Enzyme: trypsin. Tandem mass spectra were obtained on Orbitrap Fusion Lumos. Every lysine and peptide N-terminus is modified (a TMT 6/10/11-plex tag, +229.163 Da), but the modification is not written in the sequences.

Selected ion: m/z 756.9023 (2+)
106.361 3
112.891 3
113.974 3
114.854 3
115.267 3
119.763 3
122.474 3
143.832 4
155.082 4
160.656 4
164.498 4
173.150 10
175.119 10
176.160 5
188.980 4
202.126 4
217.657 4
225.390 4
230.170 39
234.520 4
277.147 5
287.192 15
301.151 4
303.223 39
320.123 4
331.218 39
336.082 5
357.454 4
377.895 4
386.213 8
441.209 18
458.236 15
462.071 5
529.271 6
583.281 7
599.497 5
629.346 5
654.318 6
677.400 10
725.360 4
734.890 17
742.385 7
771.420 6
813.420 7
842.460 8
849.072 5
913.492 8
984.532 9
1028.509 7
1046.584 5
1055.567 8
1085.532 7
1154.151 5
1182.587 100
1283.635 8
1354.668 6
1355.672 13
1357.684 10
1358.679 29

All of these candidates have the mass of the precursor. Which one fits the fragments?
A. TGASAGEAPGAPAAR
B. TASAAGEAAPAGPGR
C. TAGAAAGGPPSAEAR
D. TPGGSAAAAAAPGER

Pick D, TPGGSAAAAAAPGER.

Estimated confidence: confident
Assigned peaks: 155.082 PG internal, 175.119 y1, 230.170 tag ion, 301.151 SAAA internal, 303.223 a1, 331.218 b1, 441.209 y4-NH3, 458.236 y4, 529.271 y5, 583.281 y6-NH3, 629.346 b5, 654.318 y7-NH3, 725.360 y8-NH3, 742.385 y8, 771.420 b7, 813.420 y9, 842.460 b8, 913.492 b9, 984.532 b10, 1028.509 y12, 1055.567 b11, 1085.532 y13, 1182.587 y14